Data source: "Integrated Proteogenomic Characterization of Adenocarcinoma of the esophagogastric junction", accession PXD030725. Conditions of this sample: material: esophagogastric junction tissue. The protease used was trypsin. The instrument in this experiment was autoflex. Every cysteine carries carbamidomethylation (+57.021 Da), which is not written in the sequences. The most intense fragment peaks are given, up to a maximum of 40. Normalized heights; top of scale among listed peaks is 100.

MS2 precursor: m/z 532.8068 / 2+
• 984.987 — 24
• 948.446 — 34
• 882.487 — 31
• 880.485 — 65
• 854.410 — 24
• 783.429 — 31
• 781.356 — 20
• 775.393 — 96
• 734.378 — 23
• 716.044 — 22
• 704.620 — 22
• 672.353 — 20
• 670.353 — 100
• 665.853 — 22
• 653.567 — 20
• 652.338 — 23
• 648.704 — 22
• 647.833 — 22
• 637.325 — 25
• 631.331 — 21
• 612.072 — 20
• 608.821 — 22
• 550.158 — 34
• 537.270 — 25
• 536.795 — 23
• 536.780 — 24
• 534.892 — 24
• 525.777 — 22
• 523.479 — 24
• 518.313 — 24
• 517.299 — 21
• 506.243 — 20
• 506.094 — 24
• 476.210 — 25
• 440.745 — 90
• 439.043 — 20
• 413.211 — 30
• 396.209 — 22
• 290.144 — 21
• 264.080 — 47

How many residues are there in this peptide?
It contains 9 residues.

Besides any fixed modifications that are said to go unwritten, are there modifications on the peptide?
No, there is none to report.

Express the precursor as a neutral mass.
The m/z less the proton mass (1.00728), all multiplied by 2, is 1063.599 Da.

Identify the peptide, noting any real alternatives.
ALPLKEEHK
Probability: 0.98

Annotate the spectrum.
413.211: y3 | 440.745: y7++ | 652.338: y5-H2O | 670.353: y5 | 734.378: int PLKEEH | 783.429: y6 | 880.485: y7

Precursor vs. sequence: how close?
From the calculated m/z, 532.8086, an error of -3.3 ppm follows.

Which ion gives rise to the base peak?
The peak at m/z 670.353 is y5: the last 5 residues (KEEHK), charge 1+.

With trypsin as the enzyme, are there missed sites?
Yes, 1: after K5.